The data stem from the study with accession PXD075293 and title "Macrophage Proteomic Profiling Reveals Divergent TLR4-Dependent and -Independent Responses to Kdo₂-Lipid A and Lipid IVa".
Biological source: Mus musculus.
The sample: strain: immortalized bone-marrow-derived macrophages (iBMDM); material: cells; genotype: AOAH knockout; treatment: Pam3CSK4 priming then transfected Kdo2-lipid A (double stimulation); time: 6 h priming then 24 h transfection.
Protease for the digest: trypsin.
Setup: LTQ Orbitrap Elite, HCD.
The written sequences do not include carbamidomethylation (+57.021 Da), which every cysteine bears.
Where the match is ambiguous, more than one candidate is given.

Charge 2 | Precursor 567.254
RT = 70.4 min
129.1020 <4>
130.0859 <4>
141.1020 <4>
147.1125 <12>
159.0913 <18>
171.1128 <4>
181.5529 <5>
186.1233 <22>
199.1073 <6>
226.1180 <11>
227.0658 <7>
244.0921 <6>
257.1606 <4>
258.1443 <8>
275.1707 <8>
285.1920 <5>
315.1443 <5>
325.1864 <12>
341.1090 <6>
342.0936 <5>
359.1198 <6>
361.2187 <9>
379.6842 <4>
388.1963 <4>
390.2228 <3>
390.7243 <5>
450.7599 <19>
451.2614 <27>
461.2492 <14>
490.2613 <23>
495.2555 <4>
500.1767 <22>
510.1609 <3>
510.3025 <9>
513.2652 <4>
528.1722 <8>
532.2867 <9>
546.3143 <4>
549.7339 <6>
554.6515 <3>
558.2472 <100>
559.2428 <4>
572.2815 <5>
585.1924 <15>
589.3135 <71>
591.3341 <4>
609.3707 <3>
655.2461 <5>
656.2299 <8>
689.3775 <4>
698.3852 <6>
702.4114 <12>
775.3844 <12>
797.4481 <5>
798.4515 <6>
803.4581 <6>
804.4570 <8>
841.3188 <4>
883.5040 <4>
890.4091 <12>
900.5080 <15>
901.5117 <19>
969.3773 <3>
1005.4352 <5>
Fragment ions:
prec-H2O²⁺: 558.2472
y5: 589.3135
W immonium: 159.0913
b5-NH3: 585.1924
y3: 461.2492
y7: 890.4091
y6: 775.3844
y1: 147.1125
y4: 532.2867
y2: 275.1707
b6-NH3: 656.2299
b4-NH3: 528.1722
y2-NH3: 258.1443
b2-NH3: 227.0658
b2: 244.0921
b3-H2O: 341.1090
b3: 359.1198
int(WQ): 315.1443
b6-H2O: 655.2461
y5-NH3: 572.2815
b3-NH3: 342.0936
y8: 1005.4352
y1-H2O: 129.1020
b7-H2O: 841.3188
y6-NH3²⁺: 379.6842
y6²⁺: 388.1963
y2-H2O: 257.1606
y1-NH3: 130.0859
b8-H2O: 969.3773
Leading candidate: QDDWGAWQK (near certain)
Modified residues: none; Chemical formula: C51H68N14O16; Theoretical neutral mass: 1132.4938 Da; Intensity explained: 55%; Bonds covered: 8 of 8; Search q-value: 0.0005; Organism: Mus musculus; Order not fixed by the main ion series: none